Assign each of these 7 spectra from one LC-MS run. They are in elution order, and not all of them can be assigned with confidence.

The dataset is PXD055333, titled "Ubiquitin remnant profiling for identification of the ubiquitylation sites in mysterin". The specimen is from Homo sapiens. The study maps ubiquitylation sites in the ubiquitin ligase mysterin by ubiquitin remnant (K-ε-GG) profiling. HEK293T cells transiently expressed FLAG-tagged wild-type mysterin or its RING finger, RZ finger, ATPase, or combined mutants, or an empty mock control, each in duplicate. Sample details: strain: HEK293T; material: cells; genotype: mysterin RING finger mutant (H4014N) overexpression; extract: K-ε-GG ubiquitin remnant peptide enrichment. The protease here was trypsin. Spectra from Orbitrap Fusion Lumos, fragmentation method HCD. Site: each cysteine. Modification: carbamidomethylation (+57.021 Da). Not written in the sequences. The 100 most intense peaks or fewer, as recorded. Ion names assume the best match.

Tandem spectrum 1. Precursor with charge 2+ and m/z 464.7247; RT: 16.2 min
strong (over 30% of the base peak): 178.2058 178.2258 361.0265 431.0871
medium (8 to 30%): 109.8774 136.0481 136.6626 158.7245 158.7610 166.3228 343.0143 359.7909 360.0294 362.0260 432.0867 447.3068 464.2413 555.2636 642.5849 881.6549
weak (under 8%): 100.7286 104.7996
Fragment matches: -
Candidates, best first: no reliable match

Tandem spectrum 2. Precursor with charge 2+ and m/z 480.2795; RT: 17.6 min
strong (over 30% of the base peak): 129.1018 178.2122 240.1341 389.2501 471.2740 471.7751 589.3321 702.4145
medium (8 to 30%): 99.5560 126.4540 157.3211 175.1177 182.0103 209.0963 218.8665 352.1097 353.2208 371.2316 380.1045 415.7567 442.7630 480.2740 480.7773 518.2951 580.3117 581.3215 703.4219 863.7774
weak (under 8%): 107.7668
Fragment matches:
240.1341 → b2-H2O
353.2208 → b3-H2O
371.2316 → b3
389.2501 → y2
471.2740 → parent-H2O(2+)
471.7751 → parent-H2O(2+) M+1
518.2951 → y3
589.3321 → y4
702.4145 → y5
703.4219 → y5 M+1
Candidates, best first:
  KEIAEKK(+114.04), probability 0.25
  KELSLVDR, probability 0.25
  KEIAEK(+114.04)K, probability 0.15
  EKIAEK(+114.04)K, probability 0.10

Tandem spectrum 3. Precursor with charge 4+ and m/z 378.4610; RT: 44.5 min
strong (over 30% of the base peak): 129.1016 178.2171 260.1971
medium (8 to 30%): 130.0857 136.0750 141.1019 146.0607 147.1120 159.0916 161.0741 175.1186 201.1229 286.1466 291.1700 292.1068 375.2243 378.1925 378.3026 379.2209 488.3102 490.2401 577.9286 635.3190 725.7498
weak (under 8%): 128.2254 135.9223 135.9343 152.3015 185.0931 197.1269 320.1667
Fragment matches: -
Candidates, best first: unidentified

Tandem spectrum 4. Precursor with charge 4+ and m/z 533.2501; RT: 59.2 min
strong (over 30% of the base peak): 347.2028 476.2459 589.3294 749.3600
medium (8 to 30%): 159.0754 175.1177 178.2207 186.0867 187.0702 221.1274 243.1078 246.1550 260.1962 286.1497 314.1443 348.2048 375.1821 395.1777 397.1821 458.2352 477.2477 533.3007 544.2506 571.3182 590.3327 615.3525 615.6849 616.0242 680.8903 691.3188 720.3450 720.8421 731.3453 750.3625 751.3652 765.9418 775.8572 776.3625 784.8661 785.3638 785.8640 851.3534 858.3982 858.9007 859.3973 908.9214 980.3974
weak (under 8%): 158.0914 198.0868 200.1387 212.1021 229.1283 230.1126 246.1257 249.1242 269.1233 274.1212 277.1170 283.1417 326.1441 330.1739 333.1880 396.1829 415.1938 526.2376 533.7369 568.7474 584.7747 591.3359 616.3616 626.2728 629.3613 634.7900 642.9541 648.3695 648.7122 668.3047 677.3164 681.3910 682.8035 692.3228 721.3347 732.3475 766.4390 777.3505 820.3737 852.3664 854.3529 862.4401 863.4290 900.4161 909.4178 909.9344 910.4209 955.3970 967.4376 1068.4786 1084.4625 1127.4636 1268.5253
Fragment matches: -
Candidates, best first: no confident match

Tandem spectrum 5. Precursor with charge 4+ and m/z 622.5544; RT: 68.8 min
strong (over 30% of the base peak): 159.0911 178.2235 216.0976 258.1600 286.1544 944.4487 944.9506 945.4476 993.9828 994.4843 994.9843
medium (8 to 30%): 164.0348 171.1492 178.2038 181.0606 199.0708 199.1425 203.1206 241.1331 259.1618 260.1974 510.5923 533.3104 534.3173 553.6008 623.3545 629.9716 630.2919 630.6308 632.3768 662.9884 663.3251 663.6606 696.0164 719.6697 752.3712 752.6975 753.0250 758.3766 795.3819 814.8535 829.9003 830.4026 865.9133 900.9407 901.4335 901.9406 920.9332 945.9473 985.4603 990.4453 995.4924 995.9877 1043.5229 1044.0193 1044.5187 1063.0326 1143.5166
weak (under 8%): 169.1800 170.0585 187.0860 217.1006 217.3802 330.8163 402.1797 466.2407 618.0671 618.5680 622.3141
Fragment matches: -
Candidates, best first: no confident match

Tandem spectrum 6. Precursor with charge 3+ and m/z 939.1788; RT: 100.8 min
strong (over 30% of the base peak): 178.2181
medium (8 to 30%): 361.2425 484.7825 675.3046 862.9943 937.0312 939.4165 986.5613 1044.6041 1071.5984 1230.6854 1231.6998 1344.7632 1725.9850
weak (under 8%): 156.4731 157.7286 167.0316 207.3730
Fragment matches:
361.2425 → y3
675.3046 → b6
862.9943 → y15(2+)
1044.6041 → y9
1230.6854 → y10
Candidates, best first:
  MTNTNLAVVFGPNLLWAK(+114.04)DAAITLK, probability 0.60

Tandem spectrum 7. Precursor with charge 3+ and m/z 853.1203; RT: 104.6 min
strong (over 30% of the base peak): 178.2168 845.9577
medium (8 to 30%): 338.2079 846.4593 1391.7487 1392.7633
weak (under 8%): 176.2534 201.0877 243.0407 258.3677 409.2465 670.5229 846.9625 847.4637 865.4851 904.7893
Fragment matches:
338.2079 → b3
409.2465 → b4
845.9577 → y13(2+)
846.4593 → y13(2+) M+1
846.9625 → y13(2+) M+2
847.4637 → y13(2+) M+3
1391.7487 → y10
1392.7633 → y10 M+1
Candidates, best first:
  (-17.03)-QLLAEESLPTTPFYFILGK(+114.04)HR, probability 0.60